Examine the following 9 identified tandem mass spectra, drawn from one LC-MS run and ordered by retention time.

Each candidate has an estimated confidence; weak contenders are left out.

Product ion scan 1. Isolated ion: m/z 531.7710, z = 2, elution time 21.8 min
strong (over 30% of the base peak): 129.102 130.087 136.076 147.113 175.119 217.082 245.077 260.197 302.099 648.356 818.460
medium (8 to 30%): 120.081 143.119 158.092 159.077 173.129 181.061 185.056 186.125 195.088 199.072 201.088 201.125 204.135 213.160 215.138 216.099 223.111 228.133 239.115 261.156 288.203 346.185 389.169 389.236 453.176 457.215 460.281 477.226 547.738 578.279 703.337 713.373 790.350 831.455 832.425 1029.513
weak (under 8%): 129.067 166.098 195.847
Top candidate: DEGISTAELK
Chance of being right: 99%
Fragment matches:
mz,ion
129.102,y1-H2O+
130.087,y1-NH3+
147.113,y1+
173.129,internal IS-CO
201.088,internal AE
201.125,internal IS
217.082,a2+
245.077,b2+
260.197,y2+
302.099,b3+
389.169,internal STAE
389.236,y3+
460.281,y4+
648.356,y6+
818.460,y8+

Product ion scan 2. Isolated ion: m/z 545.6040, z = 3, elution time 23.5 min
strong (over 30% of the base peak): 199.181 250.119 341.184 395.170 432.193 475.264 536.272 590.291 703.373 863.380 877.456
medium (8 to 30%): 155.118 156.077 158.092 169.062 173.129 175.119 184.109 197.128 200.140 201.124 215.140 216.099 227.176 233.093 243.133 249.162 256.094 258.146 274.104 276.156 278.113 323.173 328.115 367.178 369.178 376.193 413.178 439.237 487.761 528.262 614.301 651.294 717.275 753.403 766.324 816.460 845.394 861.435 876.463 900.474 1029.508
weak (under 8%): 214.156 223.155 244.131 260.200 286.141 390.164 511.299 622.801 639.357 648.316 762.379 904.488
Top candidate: NYINTEFNGAHNLK
Chance of being right: 90%
Fragment matches:
mz,ion
250.119,a2+
260.200,y2+
278.113,b2+
511.299,y4+
614.301,y11-NH3++
622.801,y11++
639.357,y6+
753.403,y7+
900.474,y8+
1029.508,y9+

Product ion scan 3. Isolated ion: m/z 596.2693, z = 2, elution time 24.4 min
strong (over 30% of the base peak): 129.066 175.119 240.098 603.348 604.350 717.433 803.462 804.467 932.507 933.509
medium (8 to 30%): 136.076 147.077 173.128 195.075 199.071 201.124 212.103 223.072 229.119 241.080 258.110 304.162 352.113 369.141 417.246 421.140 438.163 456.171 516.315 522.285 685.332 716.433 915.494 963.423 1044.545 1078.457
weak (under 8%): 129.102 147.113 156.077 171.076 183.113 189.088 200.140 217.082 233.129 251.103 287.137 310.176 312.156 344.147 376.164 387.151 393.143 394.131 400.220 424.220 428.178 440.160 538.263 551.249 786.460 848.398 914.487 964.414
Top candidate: IDDYFNNYK
Chance of being right: 90%
Fragment matches:
mz,ion
129.102,y1-H2O+
136.076,immonium Y
147.113,y1+
201.124,a2+
229.119,b2+
310.176,y2+
344.147,b3+
424.220,y3+
538.263,y4+
685.332,y5+
848.398,y6+
963.423,y7+
1078.457,y8+
Probably mixed in: EQESISVLER (2+, m/z 595.31): y1+ 175.119, b2+ 258.110, y2+ 304.162, b3+ 387.151, y3+ 417.246, y4+ 516.315, y5+ 603.348, y6+ 716.433, y7+ 803.462, y8+ 932.507

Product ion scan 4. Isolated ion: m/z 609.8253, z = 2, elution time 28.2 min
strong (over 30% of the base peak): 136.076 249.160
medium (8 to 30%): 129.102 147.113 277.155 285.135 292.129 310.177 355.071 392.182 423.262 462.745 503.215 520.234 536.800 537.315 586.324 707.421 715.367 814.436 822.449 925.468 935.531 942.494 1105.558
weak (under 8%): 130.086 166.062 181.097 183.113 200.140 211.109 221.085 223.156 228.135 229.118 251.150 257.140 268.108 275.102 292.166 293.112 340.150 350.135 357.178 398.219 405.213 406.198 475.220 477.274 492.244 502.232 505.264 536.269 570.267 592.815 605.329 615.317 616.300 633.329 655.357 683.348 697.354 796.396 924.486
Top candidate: LYQVEYIYK
Chance of being right: 99%
Fragment matches:
mz,ion
129.102,y1-H2O+
130.086,y1-NH3+
136.076,immonium Y
147.113,y1+
200.140,internal QV-CO
211.109,internal VE-H2O
228.135,internal QV
229.118,internal VE
249.160,a2+
275.102,internal EY-H2O
277.155,b2+
292.129,internal YQ
292.166,y2-H2O+
293.112,internal EY
310.177,y2+
357.178,internal QVE
392.182,internal VEY
405.213,b3+
406.198,internal EYI
423.262,y3+
462.745,y7-H2O++
505.264,internal VEYI
586.324,y4+
605.329,a5+
615.317,b5-H2O+
616.300,b5-NH3+
633.329,b5+
697.354,y5-H2O+
715.367,y5+
796.396,b6+
814.436,y6+
924.486,y7-H2O+
925.468,y7-NH3+
942.494,y7+
1105.558,y8+

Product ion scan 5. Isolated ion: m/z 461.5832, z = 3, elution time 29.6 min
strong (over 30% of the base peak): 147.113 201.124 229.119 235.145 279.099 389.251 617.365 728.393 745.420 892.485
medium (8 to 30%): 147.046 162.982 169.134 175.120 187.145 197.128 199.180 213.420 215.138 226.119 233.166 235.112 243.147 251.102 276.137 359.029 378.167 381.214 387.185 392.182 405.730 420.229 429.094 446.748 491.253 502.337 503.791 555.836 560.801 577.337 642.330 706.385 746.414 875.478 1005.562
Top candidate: VYDLFQDINKK
Chance of being right: 99%
Fragment matches:
mz,ion
147.113,y1+
201.124,internal DL-CO
229.119,internal DL
235.145,a2+
243.147,internal NK
251.102,internal YD-CO
276.137,internal FQ
279.099,internal YD
378.167,b3+
389.251,y3+
392.182,internal YDL
446.748,y7++
491.253,b4+
502.337,y4+
560.801,y9++
617.365,y5+
642.330,y10++
728.393,y6-NH3+
745.420,y6+
875.478,y7-NH3+
892.485,y7+
1005.562,y8+

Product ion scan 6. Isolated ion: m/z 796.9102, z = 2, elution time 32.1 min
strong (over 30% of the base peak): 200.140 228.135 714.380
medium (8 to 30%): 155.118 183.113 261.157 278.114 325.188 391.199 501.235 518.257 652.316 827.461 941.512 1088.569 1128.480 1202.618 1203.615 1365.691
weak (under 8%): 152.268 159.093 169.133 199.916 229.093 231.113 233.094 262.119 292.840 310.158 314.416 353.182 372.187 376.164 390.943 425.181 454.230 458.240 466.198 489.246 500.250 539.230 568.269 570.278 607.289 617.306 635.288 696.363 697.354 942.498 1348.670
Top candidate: NIYNFNLPVQENK
Chance of being right: 99%
Fragment matches:
mz,ion
200.140,a2+
228.135,b2+
261.157,y2+
262.119,internal NF
278.114,internal YN
325.188,internal NLP
372.187,y3-H2O+
376.164,internal NFN
391.199,b3+
425.181,internal YNF
454.230,internal PVQE
489.246,internal NFNL
500.250,y4-H2O+
501.235,y4-NH3+
518.257,y4+
539.230,internal YNFN
635.288,b5-NH3+
652.316,b5+
696.363,y6-H2O+
697.354,y6-NH3+
714.380,y6+
827.461,y7+
941.512,y8+
1088.569,y9+
1202.618,y10+
1203.615,b10+
1348.670,y11-NH3+
1365.691,y11+

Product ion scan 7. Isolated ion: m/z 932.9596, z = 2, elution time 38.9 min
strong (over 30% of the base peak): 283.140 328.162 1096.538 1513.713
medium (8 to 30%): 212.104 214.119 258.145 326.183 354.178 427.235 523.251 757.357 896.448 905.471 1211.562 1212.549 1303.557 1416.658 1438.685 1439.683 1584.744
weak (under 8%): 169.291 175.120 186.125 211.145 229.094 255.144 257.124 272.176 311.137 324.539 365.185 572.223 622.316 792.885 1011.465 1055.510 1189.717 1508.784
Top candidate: VNNVNLDPFTEVFNDK
Chance of being right: 90%
Fragment matches:
mz,ion
186.125,a2+
214.119,b2+
311.137,b3-NH3+
328.162,b3+
427.235,b4+
523.251,y4+
622.316,y5+
1096.538,y9+
1211.562,y10+
1438.685,y12+
1439.683,y12+ iso1

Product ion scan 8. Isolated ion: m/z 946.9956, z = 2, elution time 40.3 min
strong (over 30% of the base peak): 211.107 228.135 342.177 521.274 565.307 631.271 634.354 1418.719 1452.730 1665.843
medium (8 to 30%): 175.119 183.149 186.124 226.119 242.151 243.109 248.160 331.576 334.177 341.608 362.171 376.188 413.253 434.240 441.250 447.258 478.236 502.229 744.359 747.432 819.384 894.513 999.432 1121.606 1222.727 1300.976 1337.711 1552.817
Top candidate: VQNVDDTNIFIISWTK
Chance of being right: 99%
Fragment matches:
mz,ion
211.107,b2-NH3+
228.135,b2+
243.109,internal QN
248.160,y2+
342.177,b3+
413.253,a4+
434.240,y3+
441.250,b4+
521.274,y4+
634.354,y5+
747.432,y6+
894.513,y7+
1337.711,y11+
1452.730,y12+
1665.843,y14+

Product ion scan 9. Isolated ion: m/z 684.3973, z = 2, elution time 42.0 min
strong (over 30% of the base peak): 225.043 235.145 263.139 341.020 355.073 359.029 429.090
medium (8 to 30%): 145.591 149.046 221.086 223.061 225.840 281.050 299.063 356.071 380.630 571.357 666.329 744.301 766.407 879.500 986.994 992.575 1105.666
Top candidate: YVLLLLEYDVK
Chance of being right: 90%
Fragment matches:
mz,ion
235.145,a2+
263.139,b2+
766.407,y6+
992.575,y8+
1105.666,y9+

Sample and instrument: Sample details: organism: Plasmodium falciparum; strain: NF54; extract: streptavidin pull-down of biotinylated proteins; method: nanoLC-MS/MS Orbitrap Exploris 480 DDA positive mode. Protease for the digest: trypsin. Dissociation method: HCD.